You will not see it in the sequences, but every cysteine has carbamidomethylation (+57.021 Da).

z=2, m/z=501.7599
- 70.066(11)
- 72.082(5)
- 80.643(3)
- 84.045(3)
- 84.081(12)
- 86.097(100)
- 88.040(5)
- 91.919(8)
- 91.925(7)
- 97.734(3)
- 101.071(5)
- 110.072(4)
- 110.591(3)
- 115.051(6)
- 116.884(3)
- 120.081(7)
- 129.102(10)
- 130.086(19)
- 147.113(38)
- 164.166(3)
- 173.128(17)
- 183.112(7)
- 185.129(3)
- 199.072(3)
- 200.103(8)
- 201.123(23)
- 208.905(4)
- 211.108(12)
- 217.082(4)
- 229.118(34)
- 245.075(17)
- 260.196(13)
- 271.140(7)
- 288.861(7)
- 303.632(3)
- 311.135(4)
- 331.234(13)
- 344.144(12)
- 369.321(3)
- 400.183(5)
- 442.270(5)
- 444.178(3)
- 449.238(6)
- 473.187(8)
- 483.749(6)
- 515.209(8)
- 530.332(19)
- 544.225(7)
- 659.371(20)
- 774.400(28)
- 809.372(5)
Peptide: (+27.99)-SLDEAQAIK
Posterior probability: 85%
Alternatives: none of these, probability 15%
Modified residues: formylation on the N-terminus
Precursor mass error: +2.3 ppm
Matched intensity: 75%
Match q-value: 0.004
Observed mass: 1001.505 Da
Order not shown by the fragments: S1-L2
Ion assignments:
86.10: imm L/I
147.11: y1
229.12: b2
774.40: y7
201.12: a2
659.37: y6
130.09: y1-NH3
530.33: y5
245.08: internal-DE
260.20: y2
331.23: y3
84.08: imm K-NH3
211.11: b2-H2O
344.14: b3
129.10: y1-H2O
473.19: b4
200.10: internal-AQ
271.14: internal-AQA
544.23: b5
400.18: internal-EAQA
442.27: y4-NH3
101.07: imm Q
88.04: a1
217.08: internal-DE-CO
84.05: imm E-H2O
185.13: internal-AI

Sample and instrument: enzyme=trypsin. The measurements used Q Exactive as the mass spectrometer and HCD for fragmentation.